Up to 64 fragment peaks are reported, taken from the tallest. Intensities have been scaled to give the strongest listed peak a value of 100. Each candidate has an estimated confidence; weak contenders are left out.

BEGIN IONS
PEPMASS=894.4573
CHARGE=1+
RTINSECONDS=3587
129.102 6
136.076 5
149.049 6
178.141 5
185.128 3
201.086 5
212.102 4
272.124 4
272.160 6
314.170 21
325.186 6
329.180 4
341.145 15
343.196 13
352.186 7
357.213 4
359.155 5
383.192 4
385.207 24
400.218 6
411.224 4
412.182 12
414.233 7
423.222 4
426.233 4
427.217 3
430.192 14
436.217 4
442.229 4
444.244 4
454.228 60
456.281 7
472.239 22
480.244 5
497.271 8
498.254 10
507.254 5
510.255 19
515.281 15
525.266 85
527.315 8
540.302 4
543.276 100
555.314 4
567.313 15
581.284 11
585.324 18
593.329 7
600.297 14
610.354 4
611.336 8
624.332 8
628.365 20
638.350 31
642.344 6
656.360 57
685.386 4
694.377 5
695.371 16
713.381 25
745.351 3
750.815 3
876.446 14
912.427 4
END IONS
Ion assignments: 352.19 -> y3 +LGY | 423.22 -> y4 +A | 510.26 -> y5 +S | 694.38 -> y7 +IA | 201.09 -> b2 +AE | 314.17 -> b3 +I | 385.21 -> b4 +A | 472.24 -> b5 +S | 543.28 -> b6 +A | 656.36 -> b7 +L | 713.38 -> b8 +G | 454.23 -> b5-H2O | 525.27 -> b6-H2O | 638.35 -> b7-H2O | 695.37 -> b8-H2O | 357.21 -> a4 | 444.24 -> a5 | 515.28 -> a6 | 628.37 -> a7 | 685.39 -> a8 | 876.45 -> precursor-H2O | 185.13 -> internal-IA | 272.16 -> internal-IAS | 329.18 -> internal-SALG | 343.20 -> internal-IASA | 136.08 -> Y immonium
Plausible peptides:
* AEIASALGY [99%]
PTMs: none
Precursor error: +0.6 ppm
Matched intensity: 68%
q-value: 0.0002
Observed mass: 893.450 Da

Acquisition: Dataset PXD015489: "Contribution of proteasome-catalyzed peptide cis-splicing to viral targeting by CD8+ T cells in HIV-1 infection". The sample was obtained from Homo sapiens. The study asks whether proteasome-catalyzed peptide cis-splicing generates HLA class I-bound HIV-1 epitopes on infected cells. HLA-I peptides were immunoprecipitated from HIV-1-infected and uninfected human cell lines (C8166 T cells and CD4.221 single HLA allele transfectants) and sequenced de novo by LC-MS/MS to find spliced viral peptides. Cells lysed, HLA-I complexes immunoprecipitated with W6/32, peptides acid-eluted, RP-HPLC fractionated (odd/even pools without beta2-microglobulin), label-free LC-MS/MS on Orbitrap Fusion Lumos with de novo sequencing. The sample: strain: C8166; material: T cell line cells; treatment: uninfected; extract: HLA class I-bound peptides (W6/32 immunoprecipitation). Protease digestion: not performed. Spectrometer: Orbitrap Fusion Lumos.